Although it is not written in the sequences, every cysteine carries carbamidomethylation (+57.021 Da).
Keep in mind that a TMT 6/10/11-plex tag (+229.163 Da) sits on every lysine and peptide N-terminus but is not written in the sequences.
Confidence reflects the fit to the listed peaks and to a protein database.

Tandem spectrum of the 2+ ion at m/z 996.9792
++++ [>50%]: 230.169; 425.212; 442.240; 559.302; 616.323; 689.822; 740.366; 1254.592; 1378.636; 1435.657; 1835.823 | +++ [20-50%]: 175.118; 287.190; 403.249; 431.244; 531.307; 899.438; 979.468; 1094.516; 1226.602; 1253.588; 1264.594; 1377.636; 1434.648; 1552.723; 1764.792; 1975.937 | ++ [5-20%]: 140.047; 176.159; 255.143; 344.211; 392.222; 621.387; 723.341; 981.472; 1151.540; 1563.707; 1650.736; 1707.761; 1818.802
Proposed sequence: GGSQGP(ox)P(ox)GP(ox)P(ox)GAP(ox)GQP(ox)GPR
Certainty: medium, 75%
Fragment annotation: 175.118 -> y1; 442.240 -> y4; 740.366 -> y7; 981.472 -> y10; 1094.516 -> y11; 1151.540 -> y12; 1264.594 -> y13; 1377.636 -> y14; 1434.648 -> y15; 287.190 -> b1; 344.211 -> b2; 431.244 -> b3; 559.302 -> b4; 616.323 -> b5; 899.438 -> b8; 1253.588 -> b12; 255.143 -> y2-17; 425.212 -> y4-17; 723.341 -> y7-17; 403.249 -> a3; 531.307 -> a4; 230.169 -> cleaved tag

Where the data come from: Sample origin: Nematostella vectensis. Sample conditions: material: decellularized mesoglea (extracellular matrix). For digestion, trypsin was used. The mass spectrometer was Q Exactive.